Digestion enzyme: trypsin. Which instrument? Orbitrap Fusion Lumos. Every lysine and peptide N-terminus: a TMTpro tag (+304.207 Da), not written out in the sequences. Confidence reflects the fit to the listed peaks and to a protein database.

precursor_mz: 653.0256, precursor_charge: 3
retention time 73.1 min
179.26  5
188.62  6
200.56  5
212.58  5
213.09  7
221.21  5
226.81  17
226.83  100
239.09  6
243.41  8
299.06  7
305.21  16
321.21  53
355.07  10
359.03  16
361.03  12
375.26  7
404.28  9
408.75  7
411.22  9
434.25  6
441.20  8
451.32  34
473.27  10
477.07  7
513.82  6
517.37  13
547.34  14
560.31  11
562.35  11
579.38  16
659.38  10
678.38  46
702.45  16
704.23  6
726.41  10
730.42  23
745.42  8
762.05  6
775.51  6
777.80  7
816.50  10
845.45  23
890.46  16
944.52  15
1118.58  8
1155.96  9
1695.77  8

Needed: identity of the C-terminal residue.
That is lysine (K).

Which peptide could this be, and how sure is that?
* ELMPDVELM[Oxidation]QK, probability 0.99

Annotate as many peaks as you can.
| m/z | ion |
|---|---|
| 678.38 | b3 |
| 451.32 | y1 |
| 890.46 | b5 |
| 305.21 | tag ion |
| 579.38 | y2 |
| 547.34 | b2 |
| 562.35 | y2-NH3 |
| 726.41 | y3 |
| 441.20 | internal-PDVE |
| 1118.58 | b7 |
| 434.25 | b1 |

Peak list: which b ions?
b1, b2, b3, b5 and b7.

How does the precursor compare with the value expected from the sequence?
Calc. m/z 653.0258, error -0.4 ppm.

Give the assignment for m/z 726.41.
At m/z 726.41: y3, corresponding to the last 3 residues (MQK), charge 1+.

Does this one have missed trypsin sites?
No site was missed.